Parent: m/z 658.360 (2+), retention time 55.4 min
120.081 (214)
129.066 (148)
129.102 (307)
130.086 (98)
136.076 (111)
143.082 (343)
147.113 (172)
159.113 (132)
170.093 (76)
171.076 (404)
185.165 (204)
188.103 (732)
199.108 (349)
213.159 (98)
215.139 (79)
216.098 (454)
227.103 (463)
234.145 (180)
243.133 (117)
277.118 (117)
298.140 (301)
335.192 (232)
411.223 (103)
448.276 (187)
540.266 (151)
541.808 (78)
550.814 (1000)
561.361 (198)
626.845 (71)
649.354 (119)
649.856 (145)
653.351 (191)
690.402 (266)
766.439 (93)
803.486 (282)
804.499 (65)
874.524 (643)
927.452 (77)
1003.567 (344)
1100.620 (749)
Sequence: NTPEALEILTSK (prob. 99%)
Modifications: none
Cleavages seen: 10 of 11
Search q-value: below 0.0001
Neutral mass: 1314.705 Da
Order not fixed by the main ion series: N1-T2
Identified fragments: y1-H2O (129.10) | y1-NH3 (130.09) | y1 (147.11) | a2 (188.10) | internal-TP (199.11) | internal-LT (215.14) | b2 (216.10) | internal-PE (227.10) | y2 (234.15) | internal-LE (243.13) | internal-PEA (298.14) | y3 (335.19) | internal-PEAL (411.22) | y4 (448.28) | internal-PEALE (540.27) | y10-H2O 2+ (541.81) | y10 2+ (550.81) | y5 (561.36) | precursor-H2O 2+ (649.35) | precursor-H2O 2+ isotope (649.86) | internal-PEALEI (653.35) | y6 (690.40) | y7 (803.49) | y8 (874.52) | y9 (1003.57) | y10 (1100.62)

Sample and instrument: The origin of the sample is Maribacter sp. MAR_2009_72. The sample: strain: MAR_2009_72 (DSM 29384); material: cells; medium: HaHa_100V with 0.3 g/L casamino acids; treatment: galactose; dose: 2 g/L; time: harvest at OD600 0.25. Digestion protease: trypsin. Instrument: Q Exactive HF, HCD.